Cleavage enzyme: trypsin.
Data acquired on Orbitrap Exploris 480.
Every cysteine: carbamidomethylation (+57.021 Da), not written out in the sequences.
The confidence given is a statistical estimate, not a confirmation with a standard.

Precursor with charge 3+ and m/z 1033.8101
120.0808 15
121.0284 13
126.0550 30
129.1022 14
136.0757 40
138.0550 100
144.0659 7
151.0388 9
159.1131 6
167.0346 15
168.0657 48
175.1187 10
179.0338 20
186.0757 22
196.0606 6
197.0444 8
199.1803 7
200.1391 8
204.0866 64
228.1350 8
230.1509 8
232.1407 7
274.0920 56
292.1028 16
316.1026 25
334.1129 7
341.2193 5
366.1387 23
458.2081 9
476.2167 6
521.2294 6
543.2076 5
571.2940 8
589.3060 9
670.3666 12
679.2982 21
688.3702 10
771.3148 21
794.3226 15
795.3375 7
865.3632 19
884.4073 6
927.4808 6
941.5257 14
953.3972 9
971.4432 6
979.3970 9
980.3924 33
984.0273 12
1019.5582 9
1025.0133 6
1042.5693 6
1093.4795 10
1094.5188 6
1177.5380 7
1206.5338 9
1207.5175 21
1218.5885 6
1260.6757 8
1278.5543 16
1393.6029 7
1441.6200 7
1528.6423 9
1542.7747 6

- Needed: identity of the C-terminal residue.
  Arginine, i.e. R.

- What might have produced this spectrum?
  MGTSVIVPTDGGDLDLSYANLN(deam)ADGTCWR - high

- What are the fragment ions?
  136.0757 is immonium Y, 175.1187 is y1+, 458.2081 is b5-H2O+, 476.2167 is b5+, 521.2294 is y3+, 543.2076 is int. PTDGGD, 571.2940 is b6-H2O+, 589.3060 is b6+, 670.3666 is b7-H2O+, 679.2982 is y5+, 688.3702 is b7+, 794.3226 is y6+, 865.3632 is y7+, 980.3924 is y8+, 1093.4795 is y9+, 1206.5338 is y22++, 1207.5175 is y10+, 1278.5543 is y11+, 1441.6200 is y12+, 1528.6423 is y13+

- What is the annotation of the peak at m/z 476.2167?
  mz=476.2167; ion=b5+; description=the first 5 residues (MGTSV), charge 1+

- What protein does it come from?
  Lipocalin (LIPO, E6ZIH5), residues 58 to 86.